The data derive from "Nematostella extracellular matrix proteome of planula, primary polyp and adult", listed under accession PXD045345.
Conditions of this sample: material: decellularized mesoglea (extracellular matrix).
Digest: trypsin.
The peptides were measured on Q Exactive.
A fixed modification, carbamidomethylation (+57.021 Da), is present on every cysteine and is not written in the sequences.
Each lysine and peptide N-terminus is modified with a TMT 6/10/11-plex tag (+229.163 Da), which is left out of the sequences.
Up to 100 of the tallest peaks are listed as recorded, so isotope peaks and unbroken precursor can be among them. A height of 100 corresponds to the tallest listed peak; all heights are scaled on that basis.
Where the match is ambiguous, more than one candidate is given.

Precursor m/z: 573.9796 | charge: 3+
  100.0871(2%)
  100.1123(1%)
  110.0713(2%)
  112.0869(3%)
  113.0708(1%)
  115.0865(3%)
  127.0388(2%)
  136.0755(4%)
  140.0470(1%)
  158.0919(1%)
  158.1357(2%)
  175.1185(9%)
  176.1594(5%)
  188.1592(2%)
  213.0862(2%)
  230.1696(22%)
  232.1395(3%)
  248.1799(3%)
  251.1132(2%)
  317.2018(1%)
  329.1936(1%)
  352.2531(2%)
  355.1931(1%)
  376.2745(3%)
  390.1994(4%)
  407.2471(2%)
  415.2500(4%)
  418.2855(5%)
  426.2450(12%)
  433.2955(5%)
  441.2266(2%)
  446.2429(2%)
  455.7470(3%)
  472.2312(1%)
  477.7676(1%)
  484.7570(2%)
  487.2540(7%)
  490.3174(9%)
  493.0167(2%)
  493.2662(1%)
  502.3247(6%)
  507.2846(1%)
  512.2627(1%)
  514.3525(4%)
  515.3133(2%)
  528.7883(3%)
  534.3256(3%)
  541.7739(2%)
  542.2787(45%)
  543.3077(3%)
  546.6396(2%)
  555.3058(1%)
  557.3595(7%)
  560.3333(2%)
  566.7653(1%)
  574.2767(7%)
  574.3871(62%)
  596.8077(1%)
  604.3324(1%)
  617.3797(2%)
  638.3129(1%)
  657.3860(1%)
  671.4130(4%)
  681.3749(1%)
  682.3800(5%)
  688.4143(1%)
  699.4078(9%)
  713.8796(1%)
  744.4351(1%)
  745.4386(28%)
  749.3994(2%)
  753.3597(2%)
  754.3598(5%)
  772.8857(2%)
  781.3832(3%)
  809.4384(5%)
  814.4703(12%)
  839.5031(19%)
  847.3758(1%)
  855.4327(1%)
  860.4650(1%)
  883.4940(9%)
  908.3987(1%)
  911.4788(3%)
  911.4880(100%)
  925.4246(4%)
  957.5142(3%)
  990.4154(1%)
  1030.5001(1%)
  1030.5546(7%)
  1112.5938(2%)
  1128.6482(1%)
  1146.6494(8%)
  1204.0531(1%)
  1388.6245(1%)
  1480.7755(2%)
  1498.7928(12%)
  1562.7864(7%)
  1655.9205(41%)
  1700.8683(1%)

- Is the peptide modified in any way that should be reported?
  The answer is yes: deamidation on N7 and oxidation on M11.

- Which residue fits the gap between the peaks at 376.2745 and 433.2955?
  The spacing of 57.0210 matches glycine (G), whose residue mass is 57.0215.

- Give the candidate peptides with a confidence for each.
  GGAQRPN[Deamidated]GATM[Oxidation]GK, 98%

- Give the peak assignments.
  376.2745	y1
433.2955	y2
681.3749	y4
809.4384	y6
415.2500	b3
543.3077	b4
699.4078	b5
911.4880	b7
484.7570	b8++
617.3797	y4-CH4SO
688.4143	y5-CH4SO
745.4386	y6-CH4SO
957.5142	y8-CH4SO
682.3800	b5-NH3
515.3133	a4
671.4130	a5
883.4940	a7
860.4650	parent++
112.0869	immonium R-NH3
230.1696	tag ion

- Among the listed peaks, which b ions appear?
  b3, b4, b5, b7 and b8.

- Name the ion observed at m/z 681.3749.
  You are looking at y4 at m/z 681.3749, which corresponds to the last 4 residues (TMGK), charge 1+.